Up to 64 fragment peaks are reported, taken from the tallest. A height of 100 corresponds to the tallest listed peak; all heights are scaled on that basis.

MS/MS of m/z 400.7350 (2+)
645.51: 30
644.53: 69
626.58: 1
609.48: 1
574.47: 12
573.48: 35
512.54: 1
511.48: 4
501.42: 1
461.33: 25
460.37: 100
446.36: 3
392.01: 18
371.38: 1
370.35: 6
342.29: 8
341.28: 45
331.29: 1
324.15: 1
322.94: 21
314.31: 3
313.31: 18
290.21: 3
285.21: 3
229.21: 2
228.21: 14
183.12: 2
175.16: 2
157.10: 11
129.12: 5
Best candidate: GVAIGLDR
Confidence: 99%
Mods: none
Calculated monoisotopic mass: 799.4552 Da
Error: +0.3 ppm
Stretches of unproven order: G1-V2, G5-L6
Peak identities:
| m/z | ion |
|---|---|
| 175.16 | y1+ |
| 290.21 | y2+ |
| 460.37 | y4+ |
| 573.48 | y5+ |
| 644.53 | y6+ |
| 322.94 | y6++ |
| 157.10 | b2+ |
| 228.21 | b3+ |
| 341.28 | b4+ |
| 511.48 | b6+ |
| 129.12 | a2+ |
| 313.31 | a4+ |
| 370.35 | a5+ |
| 392.01 | precursor-H2O++ |
| 461.33 | y4+ 13C |
| 512.54 | b6+ 13C |
| 574.47 | y5+ 13C |
| 645.51 | y6+ 13C |

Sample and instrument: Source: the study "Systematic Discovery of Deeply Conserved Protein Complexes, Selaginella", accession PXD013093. The sample derives from Selaginella moellendorffii. Conditions of this sample: run type: fraction series; material: green tissue; extract: native protein extract, size exclusion chromatography; fraction: SEC fraction 23. The digestion used trypsin. MS/MS acquired on Orbitrap Fusion Lumos. Expect fragment mass errors of up to 0.5 m/z.